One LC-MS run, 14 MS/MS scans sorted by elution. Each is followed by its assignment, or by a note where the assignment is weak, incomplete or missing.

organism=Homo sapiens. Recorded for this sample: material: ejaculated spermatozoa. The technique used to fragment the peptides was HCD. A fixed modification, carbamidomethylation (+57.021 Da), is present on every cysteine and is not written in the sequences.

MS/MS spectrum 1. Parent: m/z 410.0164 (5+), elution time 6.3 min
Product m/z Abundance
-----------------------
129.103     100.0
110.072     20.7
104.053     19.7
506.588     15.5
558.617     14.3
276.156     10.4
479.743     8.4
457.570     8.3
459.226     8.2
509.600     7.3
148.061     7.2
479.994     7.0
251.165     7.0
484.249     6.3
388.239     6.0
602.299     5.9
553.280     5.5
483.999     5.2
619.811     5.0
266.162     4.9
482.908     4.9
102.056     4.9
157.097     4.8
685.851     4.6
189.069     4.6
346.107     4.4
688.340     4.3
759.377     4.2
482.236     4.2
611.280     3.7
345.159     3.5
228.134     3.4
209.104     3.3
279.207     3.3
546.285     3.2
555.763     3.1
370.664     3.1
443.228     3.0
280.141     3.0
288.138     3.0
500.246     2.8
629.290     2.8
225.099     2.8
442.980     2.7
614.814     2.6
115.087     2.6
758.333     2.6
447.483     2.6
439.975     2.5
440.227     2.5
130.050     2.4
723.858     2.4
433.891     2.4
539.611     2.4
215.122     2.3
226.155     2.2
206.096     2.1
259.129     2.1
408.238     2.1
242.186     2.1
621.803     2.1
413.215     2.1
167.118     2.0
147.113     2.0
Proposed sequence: IKMGVAAHKKSHEESHKE - 99%
Modified residues: none
Precursor error: -1.0 ppm
Fragment ions:
E immonium: 102.056
M immonium: 104.053
H immonium: 110.072
y1-H2O: 130.050
y1: 148.061
int GVA: 228.134
b2: 242.186
y2-NH3: 259.129
y2: 276.156
int AAH: 280.141
int MGV: 288.138
y6-H2O²⁺: 370.664
int AAHK: 408.238
y3: 413.215
y11³⁺: 459.226
y4-H2O: 482.236
y12³⁺: 482.908
y4: 500.246
y13³⁺: 506.588
y14³⁺: 539.611
y9²⁺: 555.763
y15³⁺: 558.617
y16³⁺: 602.299
y5-H2O: 611.280
y10²⁺: 619.811
y5: 629.290
y11²⁺: 688.340
y12²⁺: 723.858
y6: 758.333
y13²⁺: 759.377

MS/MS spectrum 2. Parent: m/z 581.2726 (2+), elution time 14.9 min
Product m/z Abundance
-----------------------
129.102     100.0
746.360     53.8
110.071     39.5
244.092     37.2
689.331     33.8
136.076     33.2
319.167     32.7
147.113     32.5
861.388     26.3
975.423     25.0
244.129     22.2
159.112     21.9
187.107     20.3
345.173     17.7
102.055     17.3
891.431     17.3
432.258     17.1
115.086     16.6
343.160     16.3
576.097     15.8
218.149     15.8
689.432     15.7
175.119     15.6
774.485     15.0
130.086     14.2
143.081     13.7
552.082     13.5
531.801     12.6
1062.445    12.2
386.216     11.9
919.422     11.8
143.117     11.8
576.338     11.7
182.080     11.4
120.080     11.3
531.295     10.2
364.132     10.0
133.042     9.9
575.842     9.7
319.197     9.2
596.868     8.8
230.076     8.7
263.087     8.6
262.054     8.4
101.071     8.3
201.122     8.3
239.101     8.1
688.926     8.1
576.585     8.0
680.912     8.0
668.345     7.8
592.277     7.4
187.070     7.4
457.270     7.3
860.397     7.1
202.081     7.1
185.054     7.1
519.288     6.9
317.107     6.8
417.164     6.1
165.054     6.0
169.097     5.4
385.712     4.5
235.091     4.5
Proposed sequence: VSNN[+0.9840]GPCLGSR - 80% / VSN[+0.9840]NGPCLGSR - 10%
The peaks do not settle the modification site.
Fragment ions for the leading candidate:
C(cam) immonium: 133.042
a2: 159.112
b2-H2O: 169.097
y1: 175.119
b2: 187.107
int SNN[+0.9840]: 317.107
y3: 319.167
y6²⁺: 345.173
y4: 432.258
y5: 592.277
y6: 689.331
y7: 746.360
y8: 861.388
y9: 975.423
y10: 1062.445

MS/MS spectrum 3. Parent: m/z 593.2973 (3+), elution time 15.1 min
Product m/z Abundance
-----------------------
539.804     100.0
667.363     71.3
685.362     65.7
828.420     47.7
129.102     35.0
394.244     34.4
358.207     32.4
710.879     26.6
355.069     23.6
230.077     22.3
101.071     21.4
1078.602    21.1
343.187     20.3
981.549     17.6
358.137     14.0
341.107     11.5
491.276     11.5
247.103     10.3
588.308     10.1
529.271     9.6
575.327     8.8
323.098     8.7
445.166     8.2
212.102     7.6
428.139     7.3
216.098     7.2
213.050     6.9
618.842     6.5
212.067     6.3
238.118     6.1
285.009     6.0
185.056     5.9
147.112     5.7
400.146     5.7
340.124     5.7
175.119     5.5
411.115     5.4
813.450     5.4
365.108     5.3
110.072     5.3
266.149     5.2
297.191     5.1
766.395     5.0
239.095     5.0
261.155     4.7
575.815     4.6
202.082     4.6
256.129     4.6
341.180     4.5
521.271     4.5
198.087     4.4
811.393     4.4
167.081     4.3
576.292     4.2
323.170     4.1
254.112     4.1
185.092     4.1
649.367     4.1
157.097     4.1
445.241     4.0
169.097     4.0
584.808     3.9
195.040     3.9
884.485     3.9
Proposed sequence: NN[+0.9840]QSPSAPPAKPPSTQR - 65% / N[+0.9840]NQSPSAPPAKPPSTQR - 35%
The peaks do not settle the modification site.
Fragment ions for the leading candidate:
Q immonium: 101.071
int SP-CO: 157.097
int SP-H2O: 167.081
int AP: 169.097
y1: 175.119
int SP: 185.092
int QS-H2O: 198.087
a2: 202.082
b2-H2O: 212.067
b2-NH3: 213.050
int QS: 216.098
b2: 230.077
int PSA-H2O: 238.118
int PSA: 256.129
int APP: 266.149
int PAK: 297.191
b3-H2O: 340.124
b3-NH3: 341.107
y6²⁺: 343.187
b3: 358.137
int PPAK: 394.244
b4-NH3: 428.139
b4: 445.166
y9²⁺: 491.276
int PSAPPA: 521.271
y10²⁺: 539.804
y11²⁺: 575.327
y5: 588.308
y12²⁺: 618.842
y13²⁺: 667.363
y6: 685.362
y14²⁺: 710.879
y15-NH3²⁺: 766.395
y7: 813.450
y8: 884.485
y9: 981.549
y10: 1078.602

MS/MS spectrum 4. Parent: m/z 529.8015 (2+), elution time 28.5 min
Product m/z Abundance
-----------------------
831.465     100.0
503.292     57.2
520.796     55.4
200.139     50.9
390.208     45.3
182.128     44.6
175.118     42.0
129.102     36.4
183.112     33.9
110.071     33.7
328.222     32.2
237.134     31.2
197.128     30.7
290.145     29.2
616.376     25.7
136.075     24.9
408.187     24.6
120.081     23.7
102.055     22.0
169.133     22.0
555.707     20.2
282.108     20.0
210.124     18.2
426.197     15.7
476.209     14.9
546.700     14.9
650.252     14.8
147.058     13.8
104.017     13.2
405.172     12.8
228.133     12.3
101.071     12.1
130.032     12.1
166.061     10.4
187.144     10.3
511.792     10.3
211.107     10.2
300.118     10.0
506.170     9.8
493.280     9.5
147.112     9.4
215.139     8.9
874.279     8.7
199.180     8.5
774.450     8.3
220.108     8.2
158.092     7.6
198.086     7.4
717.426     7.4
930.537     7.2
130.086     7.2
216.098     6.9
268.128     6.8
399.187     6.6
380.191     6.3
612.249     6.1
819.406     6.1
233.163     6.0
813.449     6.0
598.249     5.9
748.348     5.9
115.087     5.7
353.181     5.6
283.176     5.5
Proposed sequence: QVGGTIIGSAR - 99%
Modified residues: none
Precursor error: +0.4 ppm
Fragment ions:
a1: 101.071
y1-NH3: 158.092
y1: 175.118
int TI-CO: 187.144
int TI-H2O: 197.128
int GGT-H2O: 198.086
a2: 200.139
b2-H2O: 210.124
b2-NH3: 211.107
int TI: 215.139
int GGT: 216.098
b2: 228.133
b3-NH3: 268.128
int TII: 328.222
y4: 390.208
b5-NH3: 426.197
y5: 503.292
parent-H2O²⁺: 520.796
y6: 616.376
y7: 717.426
y8: 774.450
b9: 813.449
y9: 831.465
y10: 930.537

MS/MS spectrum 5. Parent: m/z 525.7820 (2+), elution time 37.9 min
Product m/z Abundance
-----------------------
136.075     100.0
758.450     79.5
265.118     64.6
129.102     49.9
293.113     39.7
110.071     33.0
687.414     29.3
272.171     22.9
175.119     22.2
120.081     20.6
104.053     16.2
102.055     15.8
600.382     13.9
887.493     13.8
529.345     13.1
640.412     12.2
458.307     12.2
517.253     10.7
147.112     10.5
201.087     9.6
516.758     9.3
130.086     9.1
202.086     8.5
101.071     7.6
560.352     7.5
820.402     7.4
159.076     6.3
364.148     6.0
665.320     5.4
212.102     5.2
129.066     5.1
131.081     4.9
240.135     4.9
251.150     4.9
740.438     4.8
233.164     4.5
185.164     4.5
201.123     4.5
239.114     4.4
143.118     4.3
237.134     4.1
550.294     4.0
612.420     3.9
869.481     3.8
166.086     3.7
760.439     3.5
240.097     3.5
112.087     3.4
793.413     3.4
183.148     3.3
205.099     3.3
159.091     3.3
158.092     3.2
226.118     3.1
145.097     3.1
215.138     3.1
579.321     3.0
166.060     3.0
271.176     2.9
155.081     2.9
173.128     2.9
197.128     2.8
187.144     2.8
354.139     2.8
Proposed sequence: YEASAAGLIR - 99%
Modified residues: none
Precursor error: -1.1 ppm
Fragment ions:
int AG-CO: 101.071
E immonium: 102.055
R-NH3 immonium: 112.087
int AG: 129.066
int AS-CO: 131.081
Y immonium: 136.075
y1-NH3: 158.092
int AS: 159.076
y1: 175.119
int EA: 201.087
a2: 265.118
y2-NH3: 271.176
b2: 293.113
b3: 364.148
y4: 458.307
y5: 529.345
y6: 600.382
y7: 687.414
y8-H2O: 740.438
y8: 758.450
y9-H2O: 869.481
y9: 887.493

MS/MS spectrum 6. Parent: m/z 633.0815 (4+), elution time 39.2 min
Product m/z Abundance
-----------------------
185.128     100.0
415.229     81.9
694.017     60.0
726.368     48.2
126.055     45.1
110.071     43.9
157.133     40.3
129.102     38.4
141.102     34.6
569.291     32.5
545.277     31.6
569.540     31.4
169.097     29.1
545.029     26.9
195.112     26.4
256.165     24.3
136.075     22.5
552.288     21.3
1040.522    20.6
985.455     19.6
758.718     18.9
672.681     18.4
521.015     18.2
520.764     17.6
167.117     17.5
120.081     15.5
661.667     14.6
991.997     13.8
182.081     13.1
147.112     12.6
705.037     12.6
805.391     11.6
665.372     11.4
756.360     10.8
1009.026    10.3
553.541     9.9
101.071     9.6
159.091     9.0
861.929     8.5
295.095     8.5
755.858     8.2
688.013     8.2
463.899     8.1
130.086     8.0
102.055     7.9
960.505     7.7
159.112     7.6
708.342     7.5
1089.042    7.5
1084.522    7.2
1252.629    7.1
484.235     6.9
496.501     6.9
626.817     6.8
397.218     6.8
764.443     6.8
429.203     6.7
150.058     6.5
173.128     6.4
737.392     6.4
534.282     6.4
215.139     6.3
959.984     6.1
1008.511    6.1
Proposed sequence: LAAPPPPVLM[+15.9949]HHGESSQVLHPGNK - 99%
Modified residues: oxidation on M10
Precursor error: +0.4 ppm
Fragment ions:
Q immonium: 101.071
E immonium: 102.055
H immonium: 110.071
y1-H2O: 129.102
y1-NH3: 130.086
int AP-CO: 141.102
y1: 147.112
a2: 157.133
b2-H2O: 167.117
int AP: 169.097
b2: 185.128
int PP: 195.112
b3: 256.165
y4-H2O: 397.218
y4: 415.229
y13³⁺: 463.899
y5: 552.288
y21⁴⁺: 569.291
y21⁴⁺ iso1: 569.540
y12²⁺: 626.817
y18³⁺: 661.667
y6: 665.372
y19³⁺: 694.017
y20³⁺: 726.368
y21³⁺: 758.718
y7: 764.443
y18²⁺: 991.997
y19²⁺: 1040.522
y20²⁺: 1089.042
y12: 1252.629

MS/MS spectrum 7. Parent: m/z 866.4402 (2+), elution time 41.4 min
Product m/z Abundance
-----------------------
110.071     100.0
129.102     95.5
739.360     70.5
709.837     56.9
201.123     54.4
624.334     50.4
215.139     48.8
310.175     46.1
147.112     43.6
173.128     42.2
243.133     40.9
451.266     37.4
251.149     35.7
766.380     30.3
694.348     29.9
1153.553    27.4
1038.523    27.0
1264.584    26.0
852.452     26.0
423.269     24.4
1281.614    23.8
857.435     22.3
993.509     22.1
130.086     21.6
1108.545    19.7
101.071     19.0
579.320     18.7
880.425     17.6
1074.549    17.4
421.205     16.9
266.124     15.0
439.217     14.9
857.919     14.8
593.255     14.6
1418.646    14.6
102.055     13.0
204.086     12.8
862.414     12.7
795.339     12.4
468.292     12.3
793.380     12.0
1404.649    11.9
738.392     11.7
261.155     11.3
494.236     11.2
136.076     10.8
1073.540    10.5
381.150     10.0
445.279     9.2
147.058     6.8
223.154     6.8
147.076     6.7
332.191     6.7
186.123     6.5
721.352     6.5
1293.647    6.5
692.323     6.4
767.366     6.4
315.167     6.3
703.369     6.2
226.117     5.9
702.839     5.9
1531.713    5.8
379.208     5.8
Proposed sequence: TVLHQDWLN[+0.9840]GKEYK - 99%
Modified residues: deamidation on N9
Precursor error: +1.8 ppm
Fragment ions:
Q immonium: 101.071
E immonium: 102.055
H immonium: 110.071
y1-H2O: 129.102
y1-NH3: 130.086
Y immonium: 136.076
y1: 147.112
a2: 173.128
int GK: 186.123
b2: 201.123
int LH-CO: 223.154
int LH: 251.149
int HQ: 266.124
y2: 310.175
int GKE: 315.167
int LHQ: 379.208
int HQD: 381.150
y3-H2O: 421.205
a4: 423.269
y3: 439.217
b4: 451.266
int LHQD: 494.236
b5: 579.320
y5: 624.334
b6: 694.348
b12-H2O²⁺: 702.839
y11²⁺: 709.837
y6-H2O: 721.352
y6: 739.360
y12²⁺: 766.380
b13²⁺: 793.380
y7: 852.452
parent-H2O²⁺: 857.435
parent-NH3²⁺: 857.919
b7-H2O: 862.414
b7: 880.425
b8: 993.509
y8: 1038.523
b9: 1108.545
y9: 1153.553
y10-NH3: 1264.584
y10: 1281.614
b11: 1293.647
y11: 1418.646

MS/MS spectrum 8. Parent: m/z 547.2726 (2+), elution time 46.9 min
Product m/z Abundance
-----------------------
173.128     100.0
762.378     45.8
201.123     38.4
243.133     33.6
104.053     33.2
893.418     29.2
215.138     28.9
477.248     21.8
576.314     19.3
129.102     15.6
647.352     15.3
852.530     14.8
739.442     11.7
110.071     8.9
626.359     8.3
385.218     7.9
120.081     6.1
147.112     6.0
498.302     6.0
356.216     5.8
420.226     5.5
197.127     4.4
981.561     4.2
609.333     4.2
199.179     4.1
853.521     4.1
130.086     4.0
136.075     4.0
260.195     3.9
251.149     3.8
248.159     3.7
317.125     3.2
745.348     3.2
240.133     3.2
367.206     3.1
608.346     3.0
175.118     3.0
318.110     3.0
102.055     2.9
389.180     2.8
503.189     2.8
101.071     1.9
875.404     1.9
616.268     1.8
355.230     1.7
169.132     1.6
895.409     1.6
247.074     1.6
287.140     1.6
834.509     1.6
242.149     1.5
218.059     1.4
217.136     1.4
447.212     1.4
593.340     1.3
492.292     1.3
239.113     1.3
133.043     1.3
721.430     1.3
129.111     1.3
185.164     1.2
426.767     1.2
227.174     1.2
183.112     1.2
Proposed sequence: SLMN[+0.9840]AVGCLK - 99%
Modified residues: deamidation on N4
Precursor error: -0.1 ppm
Fragment ions:
M immonium: 104.053
y1-H2O: 129.102
y1-NH3: 130.086
C(cam) immonium: 133.043
y1: 147.112
a2: 173.128
b2-H2O: 183.112
b2: 201.123
int GC: 218.059
int MN[+0.9840]: 247.074
y2: 260.195
int VGC: 317.125
int MN[+0.9840]A: 318.110
y3: 420.226
y8²⁺: 447.212
y4: 477.248
y5: 576.314
y6: 647.352
y7-NH3: 745.348
y7: 762.378
y8: 893.418

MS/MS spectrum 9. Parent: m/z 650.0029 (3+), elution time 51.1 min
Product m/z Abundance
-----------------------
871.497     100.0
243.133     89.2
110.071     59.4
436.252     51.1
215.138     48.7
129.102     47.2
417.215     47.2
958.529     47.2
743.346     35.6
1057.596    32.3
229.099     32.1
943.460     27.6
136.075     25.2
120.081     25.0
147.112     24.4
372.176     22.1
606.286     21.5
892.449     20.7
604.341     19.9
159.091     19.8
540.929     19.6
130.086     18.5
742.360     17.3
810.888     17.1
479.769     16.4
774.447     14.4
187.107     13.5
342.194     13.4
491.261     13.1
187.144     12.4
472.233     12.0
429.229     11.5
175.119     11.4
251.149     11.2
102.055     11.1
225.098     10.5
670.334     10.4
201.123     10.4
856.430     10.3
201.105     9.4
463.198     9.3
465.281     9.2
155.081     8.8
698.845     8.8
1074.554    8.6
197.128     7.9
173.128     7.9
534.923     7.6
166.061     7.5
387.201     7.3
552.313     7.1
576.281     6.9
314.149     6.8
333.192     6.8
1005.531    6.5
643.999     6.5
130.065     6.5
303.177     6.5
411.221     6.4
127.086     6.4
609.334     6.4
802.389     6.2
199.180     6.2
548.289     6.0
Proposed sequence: LTIHSGPEGLSIHDGTWK - 99%
Modified residues: none
Precursor error: +0.9 ppm
Fragment ions:
E immonium: 102.055
H immonium: 110.071
int GP-CO: 127.086
y1-H2O: 129.102
y1-NH3: 130.086
y1: 147.112
int GP: 155.081
W immonium: 159.091
int LS-CO: 173.128
a2: 187.144
b2-H2O: 197.128
int LS: 201.123
b2: 215.138
int HS: 225.098
int IH: 251.149
y2: 333.192
y6²⁺: 372.176
y3-NH3: 417.215
b4: 465.281
y8²⁺: 472.233
y4: 491.261
y15³⁺: 540.929
b5: 552.313
y5: 606.286
b6: 609.334
parent-H2O³⁺: 643.999
y12²⁺: 670.334
y13²⁺: 698.845
y14²⁺: 742.360
y6: 743.346
y15²⁺: 810.888
y7: 856.430
b9: 892.449
y8: 943.460
b10: 1005.531
b11-H2O: 1074.554
Looks chimeric with: LEVSPGLSTLQR, charge 2, m/z 650.37; its peaks: y1 175.119, b2 243.133, y2 303.177, y5 604.341, y7 774.447, y8 871.497, y9 958.529, y10 1057.596

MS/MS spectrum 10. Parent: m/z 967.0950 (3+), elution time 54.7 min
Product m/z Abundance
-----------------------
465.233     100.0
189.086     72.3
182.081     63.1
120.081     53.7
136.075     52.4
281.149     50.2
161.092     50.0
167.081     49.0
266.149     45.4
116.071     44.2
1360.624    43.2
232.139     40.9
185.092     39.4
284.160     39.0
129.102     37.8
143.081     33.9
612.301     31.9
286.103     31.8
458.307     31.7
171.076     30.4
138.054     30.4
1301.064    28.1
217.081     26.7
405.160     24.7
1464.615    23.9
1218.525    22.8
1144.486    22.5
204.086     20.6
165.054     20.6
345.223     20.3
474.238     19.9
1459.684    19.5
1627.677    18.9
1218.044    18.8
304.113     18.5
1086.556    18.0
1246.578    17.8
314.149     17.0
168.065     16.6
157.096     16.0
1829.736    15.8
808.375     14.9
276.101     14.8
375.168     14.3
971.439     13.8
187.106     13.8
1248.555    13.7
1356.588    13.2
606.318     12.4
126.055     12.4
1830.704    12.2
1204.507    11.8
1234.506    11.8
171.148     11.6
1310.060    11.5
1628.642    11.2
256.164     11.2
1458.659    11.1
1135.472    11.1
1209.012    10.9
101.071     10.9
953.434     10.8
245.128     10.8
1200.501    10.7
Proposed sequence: STDTDEDNVTRTEYSDKTTQFPSVY - 90%
Modified residues: none
Precursor error: -1.6 ppm
Fragment ions:
Q immonium: 101.071
F immonium: 120.081
Y immonium: 136.075
int PS-CO: 157.096
a2: 161.092
int PS-H2O: 167.081
b2-H2O: 171.076
y1: 182.081
int PS: 185.092
int SV: 187.106
b2: 189.086
int TD: 217.081
int FP: 245.128
int PSV-H2O: 266.149
y2: 281.149
int PSV: 284.160
b3-H2O: 286.103
b3: 304.113
b4: 405.160
y4: 465.233
y5: 612.301
y16-NH3²⁺: 953.434
b20-H2O²⁺: 1135.472
b20²⁺: 1144.486
b21-H2O²⁺: 1209.012
b21²⁺: 1218.044
b11: 1234.506
b23-H2O²⁺: 1301.064
b23²⁺: 1310.060
b13: 1464.615
b14: 1627.677
b16: 1829.736

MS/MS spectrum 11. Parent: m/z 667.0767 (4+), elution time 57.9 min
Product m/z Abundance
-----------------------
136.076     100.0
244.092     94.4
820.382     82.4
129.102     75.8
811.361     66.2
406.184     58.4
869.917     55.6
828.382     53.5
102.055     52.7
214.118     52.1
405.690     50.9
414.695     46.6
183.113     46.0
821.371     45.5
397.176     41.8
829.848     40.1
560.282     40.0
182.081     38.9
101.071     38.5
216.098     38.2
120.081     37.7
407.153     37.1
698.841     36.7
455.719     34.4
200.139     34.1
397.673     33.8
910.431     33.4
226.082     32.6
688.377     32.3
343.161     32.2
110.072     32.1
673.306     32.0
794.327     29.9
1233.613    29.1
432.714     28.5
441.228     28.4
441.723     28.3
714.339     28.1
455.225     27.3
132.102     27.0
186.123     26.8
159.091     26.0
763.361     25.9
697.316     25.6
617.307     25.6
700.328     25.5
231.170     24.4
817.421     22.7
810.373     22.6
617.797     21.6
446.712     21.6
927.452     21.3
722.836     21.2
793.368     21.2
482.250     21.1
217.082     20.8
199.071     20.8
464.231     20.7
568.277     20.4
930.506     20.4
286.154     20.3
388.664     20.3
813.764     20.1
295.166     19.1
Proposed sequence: QVKDNENVVNEYSSELEKHQLY - 99%
Modified residues: none
Precursor error: +4.1 ppm
Fragment ions:
a1: 101.071
E immonium: 102.055
H immonium: 110.072
Y immonium: 136.076
y1: 182.081
int NV-CO: 186.123
int SE-H2O: 199.071
a2: 200.139
int NV: 214.118
int NE-CO: 216.098
int SE: 217.082
int NE-H2O: 226.082
int NE: 244.092
y2: 295.166
int ENV: 343.161
b7-H2O²⁺: 405.690
b7-NH3²⁺: 406.184
int NEY: 407.153
b7²⁺: 414.695
b8-H2O²⁺: 455.225
b8-NH3²⁺: 455.719
b8²⁺: 464.231
y4: 560.282
b5-NH3: 568.277
y10²⁺: 617.307
y5: 688.377
b6-NH3: 697.316
y11²⁺: 698.841
b6: 714.339
y12²⁺: 763.361
b7-H2O: 810.373
b7-NH3: 811.361
y6: 817.421
y13²⁺: 820.382
b7: 828.382
y14²⁺: 869.917
b8-NH3: 910.431
b8: 927.452
y7: 930.506
y10: 1233.613

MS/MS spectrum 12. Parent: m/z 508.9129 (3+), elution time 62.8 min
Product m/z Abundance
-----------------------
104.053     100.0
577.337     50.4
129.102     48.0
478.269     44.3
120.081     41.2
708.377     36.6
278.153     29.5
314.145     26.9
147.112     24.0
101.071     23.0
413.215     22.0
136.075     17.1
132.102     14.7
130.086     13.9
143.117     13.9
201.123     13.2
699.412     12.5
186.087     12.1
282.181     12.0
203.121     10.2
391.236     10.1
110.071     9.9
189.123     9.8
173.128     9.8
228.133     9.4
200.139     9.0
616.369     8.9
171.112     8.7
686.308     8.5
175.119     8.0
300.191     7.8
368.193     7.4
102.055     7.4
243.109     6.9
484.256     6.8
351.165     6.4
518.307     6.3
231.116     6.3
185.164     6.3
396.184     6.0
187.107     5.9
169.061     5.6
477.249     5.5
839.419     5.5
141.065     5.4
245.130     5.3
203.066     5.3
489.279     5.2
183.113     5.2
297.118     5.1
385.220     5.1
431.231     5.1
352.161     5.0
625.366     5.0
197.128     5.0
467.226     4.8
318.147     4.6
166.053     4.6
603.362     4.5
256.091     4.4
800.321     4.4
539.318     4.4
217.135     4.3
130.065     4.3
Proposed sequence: ANQVASDMMVSLMK - 99%
Modified residues: none
Precursor error: +1.5 ppm
Fragment ions:
Q immonium: 101.071
M immonium: 104.053
y1-H2O: 129.102
y1-NH3: 130.086
int VA-CO: 143.117
y1: 147.112
b2-NH3: 169.061
int VA: 171.112
int SL-CO: 173.128
int SL-H2O: 183.113
b2: 186.087
int VS: 187.107
int QV-CO: 200.139
int SL: 201.123
int SD: 203.066
int MV-CO: 203.121
int LM-CO: 217.135
int QV: 228.133
int MV: 231.116
int NQ: 243.109
int LM: 245.130
y2: 278.153
int VSL-H2O: 282.181
b3-NH3: 297.118
int VSL: 300.191
b3: 314.145
int MVS: 318.147
a4: 385.220
y3: 391.236
b4-NH3: 396.184
b4: 413.215
int MVSL: 431.231
b5-NH3: 467.226
y4: 478.269
b5: 484.256
y5: 577.337
b7: 686.308
y6: 708.377
b8-NH3: 800.321
y7: 839.419

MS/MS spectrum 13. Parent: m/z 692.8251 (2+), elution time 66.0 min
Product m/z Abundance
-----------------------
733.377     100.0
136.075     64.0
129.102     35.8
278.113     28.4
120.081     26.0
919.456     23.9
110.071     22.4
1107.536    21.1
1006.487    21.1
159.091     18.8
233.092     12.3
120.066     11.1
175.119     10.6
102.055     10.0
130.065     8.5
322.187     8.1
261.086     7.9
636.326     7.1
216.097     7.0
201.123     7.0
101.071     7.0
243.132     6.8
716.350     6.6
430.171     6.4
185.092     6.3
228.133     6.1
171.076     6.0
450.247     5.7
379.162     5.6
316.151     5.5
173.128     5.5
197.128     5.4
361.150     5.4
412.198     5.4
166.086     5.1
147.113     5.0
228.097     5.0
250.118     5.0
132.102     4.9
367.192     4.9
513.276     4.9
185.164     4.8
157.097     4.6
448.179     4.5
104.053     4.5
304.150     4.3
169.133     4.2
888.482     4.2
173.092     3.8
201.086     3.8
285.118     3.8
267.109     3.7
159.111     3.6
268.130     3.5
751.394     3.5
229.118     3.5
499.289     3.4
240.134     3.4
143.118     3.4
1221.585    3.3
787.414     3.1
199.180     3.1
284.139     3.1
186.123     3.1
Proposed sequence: YNTSWPWQFR - 99%
Modified residues: none
Precursor error: -0.3 ppm
Fragment ions:
Q immonium: 101.071
F immonium: 120.081
Y immonium: 136.075
W immonium: 159.091
y1: 175.119
int NT: 216.097
a2: 250.118
b2-NH3: 261.086
b2: 278.113
int WP: 284.139
y2: 322.187
b3-H2O: 361.150
y5²⁺: 367.192
b3: 379.162
int PWQ: 412.198
b4-H2O: 448.179
y3: 450.247
y4: 636.326
y5-NH3: 716.350
y5: 733.377
y6: 919.456
y7: 1006.487
y8: 1107.536
y9: 1221.585

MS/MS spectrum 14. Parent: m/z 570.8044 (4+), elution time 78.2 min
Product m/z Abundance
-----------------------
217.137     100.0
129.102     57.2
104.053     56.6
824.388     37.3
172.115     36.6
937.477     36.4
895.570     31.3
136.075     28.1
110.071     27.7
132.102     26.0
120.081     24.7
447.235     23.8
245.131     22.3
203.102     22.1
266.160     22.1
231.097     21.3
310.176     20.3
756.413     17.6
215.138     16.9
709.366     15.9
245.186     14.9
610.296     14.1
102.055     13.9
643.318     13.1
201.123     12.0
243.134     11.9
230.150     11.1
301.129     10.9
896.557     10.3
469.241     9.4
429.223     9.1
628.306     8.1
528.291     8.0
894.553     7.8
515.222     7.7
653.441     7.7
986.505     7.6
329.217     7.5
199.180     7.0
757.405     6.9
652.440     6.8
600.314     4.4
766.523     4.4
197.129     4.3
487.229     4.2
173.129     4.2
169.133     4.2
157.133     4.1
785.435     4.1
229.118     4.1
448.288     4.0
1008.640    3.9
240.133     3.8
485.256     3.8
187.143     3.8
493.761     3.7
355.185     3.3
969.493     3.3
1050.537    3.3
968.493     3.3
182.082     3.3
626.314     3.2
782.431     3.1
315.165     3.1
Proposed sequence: MLTELEKALNSIIDVYHKY - 99%
Modified residues: none
Precursor error: +0.6 ppm
Fragment ions:
E immonium: 102.055
M immonium: 104.053
H immonium: 110.071
Y immonium: 136.075
int SI-CO: 173.129
y1: 182.082
int LT-CO: 187.143
int LT-H2O: 197.129
int SI: 201.123
int TE-CO: 203.102
int LT: 215.138
a2: 217.137
int ID: 229.118
int TE: 231.097
int EL: 243.134
b2: 245.131
int HK: 266.160
int YH: 301.129
y2: 310.176
int LNS: 315.165
y5²⁺: 355.185
y3-H2O: 429.223
y3: 447.235
y7²⁺: 469.241
int DVYH: 515.222
int VYHK: 528.291
y4: 610.296
y10²⁺: 626.314
y5: 709.366
y13²⁺: 782.431
y6: 824.388
y7: 937.477